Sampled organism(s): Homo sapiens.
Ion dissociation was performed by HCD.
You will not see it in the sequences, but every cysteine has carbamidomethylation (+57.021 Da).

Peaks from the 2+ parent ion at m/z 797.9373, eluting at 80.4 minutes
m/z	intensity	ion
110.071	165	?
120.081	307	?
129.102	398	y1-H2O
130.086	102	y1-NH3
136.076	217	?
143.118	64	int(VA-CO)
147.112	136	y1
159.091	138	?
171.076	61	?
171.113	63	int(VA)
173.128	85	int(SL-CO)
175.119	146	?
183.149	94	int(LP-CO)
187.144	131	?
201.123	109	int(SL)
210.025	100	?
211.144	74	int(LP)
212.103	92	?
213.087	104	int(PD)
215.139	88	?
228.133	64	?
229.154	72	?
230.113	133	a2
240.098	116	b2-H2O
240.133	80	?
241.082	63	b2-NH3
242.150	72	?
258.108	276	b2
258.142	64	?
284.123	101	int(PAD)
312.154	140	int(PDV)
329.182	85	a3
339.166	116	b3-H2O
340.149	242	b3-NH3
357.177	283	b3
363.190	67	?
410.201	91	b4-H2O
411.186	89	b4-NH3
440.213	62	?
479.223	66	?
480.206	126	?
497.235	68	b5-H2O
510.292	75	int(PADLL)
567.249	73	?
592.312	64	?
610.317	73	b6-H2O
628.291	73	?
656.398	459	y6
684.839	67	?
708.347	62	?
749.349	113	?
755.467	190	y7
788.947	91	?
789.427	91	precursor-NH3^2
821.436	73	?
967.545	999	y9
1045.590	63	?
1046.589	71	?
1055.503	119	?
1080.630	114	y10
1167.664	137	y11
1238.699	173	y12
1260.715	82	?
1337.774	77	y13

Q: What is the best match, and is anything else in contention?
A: QEVASLPDVPADLLK, probability 99%

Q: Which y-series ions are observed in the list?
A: y1, y6, y7, y9, y10, y11, y12 and y13.